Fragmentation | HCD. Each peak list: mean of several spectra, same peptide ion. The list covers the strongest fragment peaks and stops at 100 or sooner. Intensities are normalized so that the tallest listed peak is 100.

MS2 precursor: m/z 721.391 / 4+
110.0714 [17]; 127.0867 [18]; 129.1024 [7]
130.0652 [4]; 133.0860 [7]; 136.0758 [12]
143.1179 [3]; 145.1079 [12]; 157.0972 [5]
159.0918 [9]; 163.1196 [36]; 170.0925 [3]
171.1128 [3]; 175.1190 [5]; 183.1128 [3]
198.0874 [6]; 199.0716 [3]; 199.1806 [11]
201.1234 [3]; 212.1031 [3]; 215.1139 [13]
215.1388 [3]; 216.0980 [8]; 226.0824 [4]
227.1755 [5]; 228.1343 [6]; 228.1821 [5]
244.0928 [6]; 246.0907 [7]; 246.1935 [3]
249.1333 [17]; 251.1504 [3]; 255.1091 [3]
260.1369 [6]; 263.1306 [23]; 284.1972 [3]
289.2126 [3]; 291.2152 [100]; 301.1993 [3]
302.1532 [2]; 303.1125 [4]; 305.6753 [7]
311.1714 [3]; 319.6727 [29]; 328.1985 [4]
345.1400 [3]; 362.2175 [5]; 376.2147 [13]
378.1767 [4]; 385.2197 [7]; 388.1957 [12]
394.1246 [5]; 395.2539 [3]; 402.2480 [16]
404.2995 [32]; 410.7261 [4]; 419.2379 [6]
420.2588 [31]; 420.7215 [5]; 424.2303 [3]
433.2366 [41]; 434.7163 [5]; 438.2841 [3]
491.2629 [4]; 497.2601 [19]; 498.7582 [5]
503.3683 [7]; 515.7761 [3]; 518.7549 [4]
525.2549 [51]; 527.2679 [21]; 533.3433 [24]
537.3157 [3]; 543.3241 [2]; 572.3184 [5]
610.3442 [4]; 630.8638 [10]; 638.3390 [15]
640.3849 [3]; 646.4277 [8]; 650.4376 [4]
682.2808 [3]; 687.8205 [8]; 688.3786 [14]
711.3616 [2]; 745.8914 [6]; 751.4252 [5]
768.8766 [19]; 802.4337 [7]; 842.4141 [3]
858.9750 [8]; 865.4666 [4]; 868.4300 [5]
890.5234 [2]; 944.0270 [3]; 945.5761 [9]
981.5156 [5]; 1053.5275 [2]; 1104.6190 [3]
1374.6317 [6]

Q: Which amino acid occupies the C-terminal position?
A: Lysine, i.e. K.

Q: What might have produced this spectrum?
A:
#1 (itraq4)-DQHLLNMGILIDDRPNNEFVIK(itraq4) [99%]

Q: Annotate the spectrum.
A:
  110.07 imm H
  143.12 int. GI-CO
  145.11 intact tag
  171.11 int. GI
  199.18 int. LL-CO
  212.10 int. PN
  216.10 int. NE-CO
  226.08 int. NE-H2O
  227.18 int. LL
  228.13 int. LN
  244.09 int. NE
  246.09 int. NM
  251.15 int. HL
  260.14 b1
  263.13 b3(2+)
  284.20 int. GIL
  291.22 y1
  302.15 int. MGI
  303.11 int. NMG
  319.67 b4(2+)
  376.21 b5(2+)
  388.20 b2
  404.30 y2
  424.23 b6-H2O(2+)
  433.24 b6(2+)
  497.26 a3
  498.76 b7(2+)
  503.37 y3
  518.75 b8-NH3(2+)
  525.25 b3
  527.27 b8(2+)
  610.34 a4
  630.86 y9(2+)
  638.34 b4
  650.44 y4
  688.38 y10(2+)
  745.89 y11(2+)
  751.43 b5
  802.43 y12(2+)
  858.98 y13(2+)
  865.47 b6
  944.03 y15(2+)
  1053.53 b8
  1104.62 y8